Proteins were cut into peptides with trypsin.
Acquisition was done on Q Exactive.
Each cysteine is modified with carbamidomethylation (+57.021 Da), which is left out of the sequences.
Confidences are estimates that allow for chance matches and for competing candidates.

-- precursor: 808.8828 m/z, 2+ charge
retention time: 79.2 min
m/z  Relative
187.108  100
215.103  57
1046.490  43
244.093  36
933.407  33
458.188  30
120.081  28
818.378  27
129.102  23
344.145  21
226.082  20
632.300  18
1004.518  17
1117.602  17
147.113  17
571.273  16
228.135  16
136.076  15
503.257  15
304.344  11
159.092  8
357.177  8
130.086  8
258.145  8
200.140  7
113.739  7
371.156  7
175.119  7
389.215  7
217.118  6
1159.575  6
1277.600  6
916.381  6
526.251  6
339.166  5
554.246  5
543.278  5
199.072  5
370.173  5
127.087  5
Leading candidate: DVENILDWENNQK
Assignment confidence: very strong, 99%
Molecular formula: C69H105N19O26
Explained intensity: 79%
Bonds covered: 10 of 12
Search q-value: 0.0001
Precursor neutral mass: 1615.751 Da
What each peak is: 129.102 [y1-H2O] | 130.086 [y1-NH3] | 147.113 [y1] | 159.092 [immonium W] | 187.108 [a2] | 200.140 [internal-NI-CO] | 215.103 [b2] | 226.082 [internal-EN-H2O] | 228.135 [internal-NI] | 244.093 [internal-EN] | 258.145 [y2-NH3] | 339.166 [internal-ENI-H2O] | 344.145 [b3] | 357.177 [internal-ENI] | 389.215 [y3] | 458.188 [b4] | 503.257 [y4] | 543.278 [a5] | 554.246 [b5-NH3] | 571.273 [b5] | 632.300 [y5] | 818.378 [y6] | 916.381 [y7-NH3] | 933.407 [y7] | 1046.490 [y8] | 1159.575 [y9]